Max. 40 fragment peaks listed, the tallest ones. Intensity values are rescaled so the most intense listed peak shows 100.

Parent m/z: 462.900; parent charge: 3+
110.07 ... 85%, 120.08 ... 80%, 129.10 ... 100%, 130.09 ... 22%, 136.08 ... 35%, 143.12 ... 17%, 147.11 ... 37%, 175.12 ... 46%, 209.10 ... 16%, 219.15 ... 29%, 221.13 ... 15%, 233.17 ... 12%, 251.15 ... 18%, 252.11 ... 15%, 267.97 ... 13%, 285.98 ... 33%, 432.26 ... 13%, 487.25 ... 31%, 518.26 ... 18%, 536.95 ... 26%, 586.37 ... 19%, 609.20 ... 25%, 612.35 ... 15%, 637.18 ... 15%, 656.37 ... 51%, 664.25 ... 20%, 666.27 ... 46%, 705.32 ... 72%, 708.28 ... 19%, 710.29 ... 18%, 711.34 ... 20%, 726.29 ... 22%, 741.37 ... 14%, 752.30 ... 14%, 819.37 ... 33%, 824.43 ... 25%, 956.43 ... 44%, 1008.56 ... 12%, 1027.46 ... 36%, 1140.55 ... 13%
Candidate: VFIAHNPESNMK
Chance of being right: 99%
Mods: none | Backbone bonds with an ion: 6 of 11 | Order taken from the database: V1-F2, P7-M11
Peak annotations: 110.07 (immonium H), 120.08 (immonium F), 129.10 (y1-H2O), 130.09 (y1-NH3), 147.11 (y1), 219.15 (a2), 705.32 (y6), 819.37 (y7), 956.43 (y8), 1027.46 (y9), 1140.55 (y10)

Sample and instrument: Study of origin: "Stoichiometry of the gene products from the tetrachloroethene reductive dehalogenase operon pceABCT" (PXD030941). Proteins were cut into peptides with trypsin. Measurements were performed with Orbitrap Exploris 480 as the instrument.